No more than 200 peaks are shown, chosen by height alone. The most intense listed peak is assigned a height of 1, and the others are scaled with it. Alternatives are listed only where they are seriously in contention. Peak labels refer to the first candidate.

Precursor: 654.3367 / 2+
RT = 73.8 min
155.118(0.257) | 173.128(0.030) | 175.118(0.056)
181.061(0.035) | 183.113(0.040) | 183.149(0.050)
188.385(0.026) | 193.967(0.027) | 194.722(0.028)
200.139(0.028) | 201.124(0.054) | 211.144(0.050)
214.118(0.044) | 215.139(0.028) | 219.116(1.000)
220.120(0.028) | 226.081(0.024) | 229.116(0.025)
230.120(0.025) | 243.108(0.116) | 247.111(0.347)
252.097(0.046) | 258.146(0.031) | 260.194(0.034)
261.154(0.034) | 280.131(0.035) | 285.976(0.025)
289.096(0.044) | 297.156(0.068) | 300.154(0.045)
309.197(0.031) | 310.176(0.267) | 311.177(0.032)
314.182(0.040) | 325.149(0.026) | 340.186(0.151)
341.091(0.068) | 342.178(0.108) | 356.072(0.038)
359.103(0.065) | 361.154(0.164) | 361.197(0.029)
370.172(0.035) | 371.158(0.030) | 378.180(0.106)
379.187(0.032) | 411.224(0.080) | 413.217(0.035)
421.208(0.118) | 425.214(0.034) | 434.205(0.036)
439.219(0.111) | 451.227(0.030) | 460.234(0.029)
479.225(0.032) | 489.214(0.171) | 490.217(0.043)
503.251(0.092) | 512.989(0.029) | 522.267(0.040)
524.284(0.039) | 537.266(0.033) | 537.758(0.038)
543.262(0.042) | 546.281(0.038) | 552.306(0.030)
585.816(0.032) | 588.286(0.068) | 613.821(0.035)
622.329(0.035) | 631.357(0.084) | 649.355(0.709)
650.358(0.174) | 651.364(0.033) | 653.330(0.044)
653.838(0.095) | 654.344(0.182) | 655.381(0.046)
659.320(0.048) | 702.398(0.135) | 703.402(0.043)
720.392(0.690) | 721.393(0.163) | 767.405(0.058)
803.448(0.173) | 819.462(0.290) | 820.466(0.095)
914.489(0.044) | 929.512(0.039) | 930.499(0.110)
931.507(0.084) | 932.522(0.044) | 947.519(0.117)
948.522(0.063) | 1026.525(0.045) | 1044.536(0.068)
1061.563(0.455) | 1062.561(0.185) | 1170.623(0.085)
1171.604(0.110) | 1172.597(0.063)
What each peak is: 183.113 b2-CH4SO, 183.149 int. PI-CO, 211.144 int. PI, 214.118 int. VN, 219.116 a2, 220.120 a2 iso1, 243.108 int. NQ, 247.111 b2, 297.156 b3-CH4SO, 310.176 y2, 311.177 y2 iso1, 340.186 int. PIE, 342.178 int. VNQ, 361.154 b3, 411.224 int. APIE, 413.217 int. NQVA, 421.208 y3-H2O, 425.214 b4-CH4SO, 439.219 y3, 489.214 b4, 490.217 b4 iso1, 503.251 int. PIEY, 524.284 b5-CH4SO, 552.306 y4, 588.286 b5, 649.355 y5, 650.358 y5 iso1, 651.364 y5 iso2, 659.320 b6, 720.392 y6, 721.393 y6 iso1, 819.462 y7, 820.466 y7 iso1, 929.512 y8-H2O, 930.499 y8-NH3, 931.507 y8-NH3 iso1, 947.519 y8, 948.522 y8 iso1, 1044.536 y9-NH3, 1061.563 y9, 1062.561 y9 iso1
ID: M[Oxidation]VNQVAPIEYK (99%)
Elemental formula: C58H94N14O18S
Theoretical neutral mass: 1306.6591 Da
Mass error: -0.2 ppm
Intensity explained: 68%
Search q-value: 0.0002
Measured neutral mass: 1306.659 Da
Peptide ends: one end was not made by the enzyme

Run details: The sample comes from Aquifex aeolicus. Sample conditions: strain: VF5; material: cells; medium: SME mineral medium with thiosulfate under H2/CO2; time: late exponential phase; extract: total protein extract (5% SDS), S-Trap digestion. Cleaved with trypsin. For these measurements the instrument was Q Exactive and fragmentation was done by HCD.